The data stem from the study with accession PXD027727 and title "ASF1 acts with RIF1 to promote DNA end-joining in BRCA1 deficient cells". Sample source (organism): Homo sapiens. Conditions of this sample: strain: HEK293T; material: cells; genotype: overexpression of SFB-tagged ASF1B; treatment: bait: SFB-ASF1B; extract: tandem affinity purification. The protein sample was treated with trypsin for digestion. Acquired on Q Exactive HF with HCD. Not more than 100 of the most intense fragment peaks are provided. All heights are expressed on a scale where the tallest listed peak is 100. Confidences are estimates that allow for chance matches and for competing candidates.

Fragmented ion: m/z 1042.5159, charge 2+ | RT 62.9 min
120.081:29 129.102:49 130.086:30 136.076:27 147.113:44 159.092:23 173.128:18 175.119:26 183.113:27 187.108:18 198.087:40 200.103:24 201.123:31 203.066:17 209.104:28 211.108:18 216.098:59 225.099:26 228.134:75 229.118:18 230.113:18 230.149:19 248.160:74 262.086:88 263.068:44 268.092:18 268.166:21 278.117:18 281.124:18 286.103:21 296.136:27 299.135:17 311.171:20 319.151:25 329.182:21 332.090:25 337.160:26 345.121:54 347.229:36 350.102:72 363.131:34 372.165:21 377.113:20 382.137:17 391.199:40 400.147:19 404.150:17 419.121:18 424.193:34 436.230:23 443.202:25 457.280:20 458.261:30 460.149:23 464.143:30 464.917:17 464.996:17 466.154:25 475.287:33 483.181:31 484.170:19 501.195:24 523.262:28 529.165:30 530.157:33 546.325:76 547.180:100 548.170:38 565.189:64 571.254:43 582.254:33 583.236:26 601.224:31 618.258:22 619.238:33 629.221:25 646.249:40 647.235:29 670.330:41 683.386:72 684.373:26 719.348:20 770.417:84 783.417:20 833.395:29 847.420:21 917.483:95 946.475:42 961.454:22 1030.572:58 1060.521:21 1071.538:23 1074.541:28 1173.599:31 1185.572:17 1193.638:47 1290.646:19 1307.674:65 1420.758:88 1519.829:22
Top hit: SDM[Oxidation]NTVLNYIFSHAQVTK, probability 0.99
Calculated monoisotopic mass: 2083.0044 Da | Precursor mass error: +6.1 ppm | Explained intensity: 68% | Protein's organism: Homo sapiens | Precursor neutral mass: 2083.017 Da | Order taken from the database: S1-D2
Peak labels: 547.180 is b5-H2O, 917.483 is y8, 1420.758 is y12, 262.086 is int. M[Oxidation]N, 770.417 is y7, 546.325 is y5, 228.134 is int. LN, 248.160 is y2, 350.102 is b3, 683.386 is y6, 1307.674 is y11, 565.189 is b5, 216.098 is int. NT, 1030.572 is y9, 345.121 is int. M[Oxidation]NT-H2O, 129.102 is y1-H2O, 1193.638 is y10, 263.068 is int. DM[Oxidation], 147.113 is y1, 646.249 is b6-H2O, 391.199 is int. LNY, 198.087 is int. NT-H2O, 548.170 is b5-NH3, 347.229 is y3, 363.131 is int. M[Oxidation]NT, 424.193 is int. SHAQ, 475.287 is y4, 201.123 is int. TV, 458.261 is y4-NH3, 464.143 is b4, 130.086 is y1-NH3, 120.081 is imm(F), 647.235 is b6-NH3, 209.104 is int. HA, 296.136 is int. SHA, 136.076 is imm(Y), 183.113 is int. TV-H2O, 225.099 is int. SH, 337.160 is int. HAQ, 443.202 is int. FSHA, 332.090 is b3-H2O, 200.103 is int. AQ, 501.195 is b5-CH4SO, 436.230 is int. HAQV, 1519.829 is y13, 329.182 is int. QVT, 286.103 is b3-CH4SO, 372.165 is int. FSH, 311.171 is int. QVT-H2O, 377.113 is int. DM[Oxidation]N, 457.280 is y4-H2O, 230.149 is y2-H2O, 400.147 is b4-CH4SO, 1290.646 is y11-NH3, 173.128 is int. TV-CO, 203.066 is b2